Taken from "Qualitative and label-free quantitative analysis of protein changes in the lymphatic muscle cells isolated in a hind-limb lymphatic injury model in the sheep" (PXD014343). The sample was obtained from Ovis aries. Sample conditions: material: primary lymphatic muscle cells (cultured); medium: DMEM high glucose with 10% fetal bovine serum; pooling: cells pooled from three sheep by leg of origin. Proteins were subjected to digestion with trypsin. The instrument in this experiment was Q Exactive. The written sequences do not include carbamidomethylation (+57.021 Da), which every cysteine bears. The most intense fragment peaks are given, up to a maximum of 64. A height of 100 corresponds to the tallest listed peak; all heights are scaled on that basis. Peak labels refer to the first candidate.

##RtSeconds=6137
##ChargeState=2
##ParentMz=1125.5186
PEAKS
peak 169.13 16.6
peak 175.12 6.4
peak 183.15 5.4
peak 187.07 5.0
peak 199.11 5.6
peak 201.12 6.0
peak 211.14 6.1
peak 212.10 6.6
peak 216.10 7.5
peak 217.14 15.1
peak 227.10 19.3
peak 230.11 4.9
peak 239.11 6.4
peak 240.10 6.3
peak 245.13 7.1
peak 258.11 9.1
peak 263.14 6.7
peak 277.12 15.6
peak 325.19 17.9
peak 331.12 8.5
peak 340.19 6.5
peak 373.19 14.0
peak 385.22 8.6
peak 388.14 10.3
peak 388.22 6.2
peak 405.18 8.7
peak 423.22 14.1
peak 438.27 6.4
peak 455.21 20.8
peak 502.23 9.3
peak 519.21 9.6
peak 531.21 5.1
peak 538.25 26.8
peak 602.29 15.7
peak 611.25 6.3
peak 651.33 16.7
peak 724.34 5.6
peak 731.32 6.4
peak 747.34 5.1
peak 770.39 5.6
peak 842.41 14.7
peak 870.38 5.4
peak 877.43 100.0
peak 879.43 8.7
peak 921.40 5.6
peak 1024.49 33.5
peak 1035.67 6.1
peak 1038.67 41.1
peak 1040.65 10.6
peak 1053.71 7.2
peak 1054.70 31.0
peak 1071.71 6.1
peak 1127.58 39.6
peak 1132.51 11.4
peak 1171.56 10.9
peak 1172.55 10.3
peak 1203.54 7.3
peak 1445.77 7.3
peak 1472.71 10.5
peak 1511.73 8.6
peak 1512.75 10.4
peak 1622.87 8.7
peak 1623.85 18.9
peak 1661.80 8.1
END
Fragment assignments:
423.22: y3 +FEK
538.25: y4 +D
651.33: y5 +I
877.43: y7 +PE
1024.49: y8 +F
1171.56: y9 +F
1472.71: y12 +SDV
245.13: b2 +IM
373.19: b3 +Q
502.23: b4 +E
217.14: a2
340.19: int(PEI)
405.18: int(QEF)
455.21: int(PEID)
731.32: int(PEIDFE)
Top candidate: IMQEFESDVFFPEIDFEK
Confidence: 99%
Modified residues: none
Formula: C105H148N20O33S
Calculated mass: 2249.0238 Da
Intensity explained: 37%
Cleavages seen: 10 of 17
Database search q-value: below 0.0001
Residues whose order the peaks leave open: I1-M2, F5-E6, S7-V9, P12-E13, F16-K18